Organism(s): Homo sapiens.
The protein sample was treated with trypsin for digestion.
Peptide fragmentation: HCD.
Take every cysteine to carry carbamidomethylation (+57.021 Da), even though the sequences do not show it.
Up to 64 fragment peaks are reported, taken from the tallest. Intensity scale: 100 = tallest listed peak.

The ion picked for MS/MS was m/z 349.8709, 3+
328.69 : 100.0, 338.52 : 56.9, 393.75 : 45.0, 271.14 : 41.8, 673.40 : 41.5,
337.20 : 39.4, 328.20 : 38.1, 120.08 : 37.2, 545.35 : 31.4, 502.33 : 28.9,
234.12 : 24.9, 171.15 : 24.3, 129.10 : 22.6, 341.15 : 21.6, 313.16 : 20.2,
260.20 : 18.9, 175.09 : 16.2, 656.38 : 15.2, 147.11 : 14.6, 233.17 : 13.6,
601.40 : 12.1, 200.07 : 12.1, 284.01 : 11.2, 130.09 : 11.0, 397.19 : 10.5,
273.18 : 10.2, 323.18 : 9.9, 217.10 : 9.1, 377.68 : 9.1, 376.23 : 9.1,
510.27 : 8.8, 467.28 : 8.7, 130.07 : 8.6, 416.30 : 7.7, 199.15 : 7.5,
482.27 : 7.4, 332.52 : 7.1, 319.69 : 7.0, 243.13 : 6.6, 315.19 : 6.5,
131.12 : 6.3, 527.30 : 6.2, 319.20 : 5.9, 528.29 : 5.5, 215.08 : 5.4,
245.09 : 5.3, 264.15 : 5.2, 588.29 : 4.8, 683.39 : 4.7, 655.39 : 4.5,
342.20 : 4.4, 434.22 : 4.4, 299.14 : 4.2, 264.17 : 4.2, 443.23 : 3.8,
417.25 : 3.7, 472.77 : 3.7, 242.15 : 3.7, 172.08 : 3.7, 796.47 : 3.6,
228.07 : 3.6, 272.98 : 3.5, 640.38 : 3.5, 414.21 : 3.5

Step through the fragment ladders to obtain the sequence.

The precursor, m/z 349.8709 with charge state 3+, has neutral mass 1046.591 Da.

y ions, from the C-terminus, starting at water plus a proton (19.018):
y1 147.11: +128.09 = K
y2 260.20: +113.09 = L/I
y3 416.30: +156.10 = R
y4 545.35: +129.05 = E
y5 673.40: +128.05 = Q
Remaining mass between the last y ion and MH+: 374.20 = a gap of unknown composition

These singly charged ions give only part of the sequence: [374.20 Da]QERLK. L = Leu or Ile.

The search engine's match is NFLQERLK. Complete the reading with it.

The gap of 374.20 is NFL, calculated 374.195.
The peptide's calculated mass is 1046.587 Da.

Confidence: 99%
Matched peaks: 147.11 -> y1, 260.20 -> y2, 416.30 -> y3, 545.35 -> y4, 273.18 -> y4^2, 673.40 -> y5, 337.20 -> y5^2, 393.75 -> y6^2, 467.28 -> y7^2, 129.10 -> y1-H2O, 130.09 -> y1-NH3, 264.17 -> y4-H2O^2, 655.39 -> y5-H2O, 656.38 -> y5-NH3, 328.20 -> y5-H2O^2, 328.69 -> y5-NH3^2, 245.09 -> b2-NH3, 234.12 -> a2, 242.15 -> internal LQ, 414.21 -> internal QER, 120.08 -> F immonium